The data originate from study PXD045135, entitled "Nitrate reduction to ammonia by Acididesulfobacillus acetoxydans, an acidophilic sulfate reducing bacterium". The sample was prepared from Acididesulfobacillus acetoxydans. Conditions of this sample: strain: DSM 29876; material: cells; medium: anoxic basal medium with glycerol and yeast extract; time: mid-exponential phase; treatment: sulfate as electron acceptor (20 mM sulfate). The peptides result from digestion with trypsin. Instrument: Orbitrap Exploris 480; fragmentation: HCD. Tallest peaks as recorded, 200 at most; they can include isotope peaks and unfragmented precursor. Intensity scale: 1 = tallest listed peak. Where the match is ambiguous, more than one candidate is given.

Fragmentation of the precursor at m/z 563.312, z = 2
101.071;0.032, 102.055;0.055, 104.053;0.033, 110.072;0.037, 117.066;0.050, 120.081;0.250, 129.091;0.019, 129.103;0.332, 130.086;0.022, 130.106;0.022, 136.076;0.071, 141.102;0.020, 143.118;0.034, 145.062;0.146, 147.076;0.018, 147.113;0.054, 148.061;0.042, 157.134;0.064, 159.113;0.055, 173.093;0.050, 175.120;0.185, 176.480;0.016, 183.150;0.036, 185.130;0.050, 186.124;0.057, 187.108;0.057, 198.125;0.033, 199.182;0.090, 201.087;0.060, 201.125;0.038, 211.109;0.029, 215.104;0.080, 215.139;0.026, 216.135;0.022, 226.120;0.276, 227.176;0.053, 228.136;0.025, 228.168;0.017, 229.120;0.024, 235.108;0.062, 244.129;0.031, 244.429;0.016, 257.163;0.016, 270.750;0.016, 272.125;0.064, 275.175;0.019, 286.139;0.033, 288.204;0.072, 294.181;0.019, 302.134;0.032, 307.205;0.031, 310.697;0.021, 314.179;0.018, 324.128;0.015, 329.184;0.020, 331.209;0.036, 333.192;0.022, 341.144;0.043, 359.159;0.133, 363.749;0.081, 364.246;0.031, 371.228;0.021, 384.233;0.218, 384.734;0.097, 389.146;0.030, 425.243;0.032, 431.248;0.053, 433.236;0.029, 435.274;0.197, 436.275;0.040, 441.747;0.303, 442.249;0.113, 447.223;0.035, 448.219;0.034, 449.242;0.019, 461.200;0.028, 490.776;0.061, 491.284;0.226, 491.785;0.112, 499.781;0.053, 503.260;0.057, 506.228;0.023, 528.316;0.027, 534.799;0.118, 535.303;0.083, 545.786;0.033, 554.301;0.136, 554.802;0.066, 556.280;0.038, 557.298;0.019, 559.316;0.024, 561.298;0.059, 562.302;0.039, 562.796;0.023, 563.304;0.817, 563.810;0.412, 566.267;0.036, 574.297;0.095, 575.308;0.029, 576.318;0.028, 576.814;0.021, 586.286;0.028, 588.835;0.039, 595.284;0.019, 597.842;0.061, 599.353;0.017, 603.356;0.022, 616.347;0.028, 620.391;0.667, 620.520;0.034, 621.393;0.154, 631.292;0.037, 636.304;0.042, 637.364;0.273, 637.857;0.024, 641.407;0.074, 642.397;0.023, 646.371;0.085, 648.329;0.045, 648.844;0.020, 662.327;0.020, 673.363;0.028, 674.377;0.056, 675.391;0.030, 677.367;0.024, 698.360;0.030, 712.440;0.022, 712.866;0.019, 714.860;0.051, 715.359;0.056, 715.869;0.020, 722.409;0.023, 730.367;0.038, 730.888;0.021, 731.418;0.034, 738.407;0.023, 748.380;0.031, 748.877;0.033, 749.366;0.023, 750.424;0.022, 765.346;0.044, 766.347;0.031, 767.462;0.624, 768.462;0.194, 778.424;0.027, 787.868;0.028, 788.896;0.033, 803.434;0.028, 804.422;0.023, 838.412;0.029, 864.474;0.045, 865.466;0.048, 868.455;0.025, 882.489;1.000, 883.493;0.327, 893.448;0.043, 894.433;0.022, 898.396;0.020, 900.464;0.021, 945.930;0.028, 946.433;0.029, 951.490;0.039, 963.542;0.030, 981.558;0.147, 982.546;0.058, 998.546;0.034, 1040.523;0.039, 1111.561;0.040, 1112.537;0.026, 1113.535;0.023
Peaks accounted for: [(175.120, "y1"), (288.204, "y2"), (435.274, "y3"), (620.391, "y5"), (310.697, "y5^2"), (767.462, "y6"), (384.233, "y6^2"), (882.489, "y7"), (441.747, "y7^2"), (981.558, "y8"), (491.284, "y8^2"), (534.799, "y9^2"), (145.062, "b2"), (244.129, "b3"), (359.159, "b4"), (506.228, "b5"), (838.412, "b8"), (951.490, "b9"), (864.474, "y7-18"), (865.466, "y7-17"), (433.236, "y7-17^2"), (963.542, "y8-18"), (226.120, "b3-18"), (341.144, "b4-18"), (117.066, "a2"), (216.135, "a3"), (554.301, "precursor-18^2"), (159.113, "int SV-28"), (186.124, "int GK"), (187.108, "int SV"), (215.104, "int VD"), (302.134, "int SVD"), (333.192, "int FGK"), (448.219, "int DFGK"), (120.081, "imm(F)"), (384.734, "y6^2 13C"), (436.275, "y3 13C"), (442.249, "y7^2 13C"), (491.785, "y8^2 13C"), (535.303, "y9^2 13C"), (554.802, "precursor-18^2 13C"), (621.393, "y5 13C"), (768.462, "y6 13C"), (883.493, "y7 13C")]
Match: GSVDFGKFLR - very strong, 99%
Modifications: none | Monoisotopic mass: 1124.5978 Da | Matched intensity: 52% | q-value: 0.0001 | Protein match: tRNA uridine 5-carboxymethylaminomethyl modification enzyme MnmG (mnmG, A0A8S0XAH6) | Protein positions: 209-218 | Species: Acididesulfobacillus acetoxydans
Apparently also in the isolation window: AVDRSKGEPPLYDFVAGDGVR (4+), giving b3 286.139, y3 331.209, y5 503.260, y6 574.297, y7 673.363